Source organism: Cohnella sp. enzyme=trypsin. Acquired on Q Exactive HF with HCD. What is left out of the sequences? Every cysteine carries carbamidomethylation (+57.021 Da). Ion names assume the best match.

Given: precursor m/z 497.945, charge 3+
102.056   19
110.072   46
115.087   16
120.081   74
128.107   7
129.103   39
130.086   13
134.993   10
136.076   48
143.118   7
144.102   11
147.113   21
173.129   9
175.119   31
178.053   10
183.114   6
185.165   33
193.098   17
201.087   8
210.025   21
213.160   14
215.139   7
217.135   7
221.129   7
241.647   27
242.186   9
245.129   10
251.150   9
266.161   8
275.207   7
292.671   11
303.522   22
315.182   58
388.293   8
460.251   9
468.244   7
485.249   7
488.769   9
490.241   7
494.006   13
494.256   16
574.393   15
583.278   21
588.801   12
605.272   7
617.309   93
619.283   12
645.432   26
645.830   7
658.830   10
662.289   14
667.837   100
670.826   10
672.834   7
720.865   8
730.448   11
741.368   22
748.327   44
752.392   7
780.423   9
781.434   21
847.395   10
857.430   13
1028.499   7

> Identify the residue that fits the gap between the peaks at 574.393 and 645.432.
Delta = 71.039; match: alanine (A) (residue mass 71.037).

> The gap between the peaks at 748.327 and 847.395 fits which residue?
Measured gap 99.068 versus residue mass 99.068: a match to valine (V).

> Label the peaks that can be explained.
102.06 = E immonium, 120.08 = F immonium, 129.10 = y1-H2O, 130.09 = y1-NH3, 147.11 = y1, 275.21 = y2, 315.18 = a3, 388.29 = y3, 490.24 = b4, 574.39 = y5, 619.28 = b5, 645.43 = y6, 748.33 = b6, 847.40 = b7

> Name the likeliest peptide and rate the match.
DRAFEEVASVLKK [near certain]

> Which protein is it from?
DUF1499 domain-containing protein (KB449_08115, A0ABT6TGI4, Cohnella hashimotonis), residues 35 to 47.

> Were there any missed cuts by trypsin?
2 (after R2 and K12).